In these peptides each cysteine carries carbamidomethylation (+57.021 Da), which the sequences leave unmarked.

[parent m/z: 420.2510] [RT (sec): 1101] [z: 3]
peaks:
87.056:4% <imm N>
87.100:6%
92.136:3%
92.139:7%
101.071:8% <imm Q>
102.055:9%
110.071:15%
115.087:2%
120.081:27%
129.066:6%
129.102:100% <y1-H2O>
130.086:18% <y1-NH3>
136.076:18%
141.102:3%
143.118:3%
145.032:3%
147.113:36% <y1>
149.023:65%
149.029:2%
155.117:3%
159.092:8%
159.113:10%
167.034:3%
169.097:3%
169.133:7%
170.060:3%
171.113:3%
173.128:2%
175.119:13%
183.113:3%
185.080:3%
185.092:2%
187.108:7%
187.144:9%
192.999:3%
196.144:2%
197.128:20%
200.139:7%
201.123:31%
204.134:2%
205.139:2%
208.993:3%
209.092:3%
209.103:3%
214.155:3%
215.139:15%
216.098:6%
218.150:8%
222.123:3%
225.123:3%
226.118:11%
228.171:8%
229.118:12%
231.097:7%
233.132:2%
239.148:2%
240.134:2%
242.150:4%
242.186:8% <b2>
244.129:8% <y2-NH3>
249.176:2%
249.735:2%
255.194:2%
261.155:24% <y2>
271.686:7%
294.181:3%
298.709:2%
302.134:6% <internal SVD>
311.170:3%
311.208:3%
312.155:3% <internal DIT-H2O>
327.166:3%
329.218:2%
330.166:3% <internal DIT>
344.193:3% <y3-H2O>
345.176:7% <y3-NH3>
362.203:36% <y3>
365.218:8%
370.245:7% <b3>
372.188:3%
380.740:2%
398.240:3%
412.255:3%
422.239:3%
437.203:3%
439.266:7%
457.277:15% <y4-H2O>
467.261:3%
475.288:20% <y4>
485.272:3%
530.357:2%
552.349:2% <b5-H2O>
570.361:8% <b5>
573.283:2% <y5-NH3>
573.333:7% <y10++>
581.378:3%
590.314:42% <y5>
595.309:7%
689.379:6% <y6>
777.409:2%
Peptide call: IKQLSVDITNK
Probability correct: 95%
Chemical formula: C55H99N15O18
Precursor error: +1.5 ppm
Bonds covered: 9 of 10
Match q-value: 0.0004
Order not fixed by the main ion series: L4-S5

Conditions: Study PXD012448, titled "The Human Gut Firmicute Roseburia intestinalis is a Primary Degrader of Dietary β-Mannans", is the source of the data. Organism: Roseburia intestinalis L1-82. Conditions of this sample: strain: L1-82; genome: PRJNA30005; medium: YCFA with 0.5% acetylated galactoglucomannan; time: mid-exponential phase. Peptides were produced with trypsin as the protease. Acquired on Q Exactive with HCD.